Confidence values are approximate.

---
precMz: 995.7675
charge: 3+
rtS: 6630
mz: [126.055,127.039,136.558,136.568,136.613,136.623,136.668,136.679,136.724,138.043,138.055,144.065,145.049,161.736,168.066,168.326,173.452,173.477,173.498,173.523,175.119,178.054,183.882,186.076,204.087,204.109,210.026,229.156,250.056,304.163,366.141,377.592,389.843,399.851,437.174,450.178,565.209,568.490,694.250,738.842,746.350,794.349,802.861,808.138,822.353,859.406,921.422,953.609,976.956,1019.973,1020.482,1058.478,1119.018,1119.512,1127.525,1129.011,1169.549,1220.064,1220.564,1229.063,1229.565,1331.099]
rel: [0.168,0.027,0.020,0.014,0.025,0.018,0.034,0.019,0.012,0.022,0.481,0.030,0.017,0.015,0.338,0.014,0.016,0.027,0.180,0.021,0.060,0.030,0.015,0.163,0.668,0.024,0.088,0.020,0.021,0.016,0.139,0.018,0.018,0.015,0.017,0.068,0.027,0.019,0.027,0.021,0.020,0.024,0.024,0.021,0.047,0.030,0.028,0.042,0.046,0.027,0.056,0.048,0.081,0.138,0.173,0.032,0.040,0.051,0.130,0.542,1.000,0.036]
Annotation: 138.055 -> ox HexNAc fragment, 144.065 -> ox HexNAc fragment, 168.066 -> ox HexNAc-2H2O, 175.119 -> y1, 186.076 -> ox HexNAc-H2O, 204.087 -> ox HexNAc, 366.141 -> ox HexHexNAc, 450.178 -> y3, 565.209 -> y4, 694.250 -> y5, 738.842 -> y12^2, 794.349 -> y13-NH3^2, 802.861 -> y13^2, 822.353 -> y6, 859.406 -> y14^2, 921.422 -> y7, 1019.973 -> y17^2, 1020.482 -> y17^2+i, 1058.478 -> y8, 1127.525 -> Y0^2, 1229.063 -> Y1^2, 1229.565 -> Y1^2+i
Call: TN(HexNAc2Hex2)SSFIQGFVDHVKEDC(cam)DR via the M+1 peak - 90%
Matched intensity: 72% | Protein match: Prosaposin (Psap, Q61207) | Location: 213-231 | Protein's organism: Mus musculus

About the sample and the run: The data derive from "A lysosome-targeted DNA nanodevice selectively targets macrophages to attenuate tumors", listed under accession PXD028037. The sample was obtained from Mus musculus. enzyme=trypsin. Acquisition details: instrument Orbitrap Fusion Lumos, fragmentation HCD.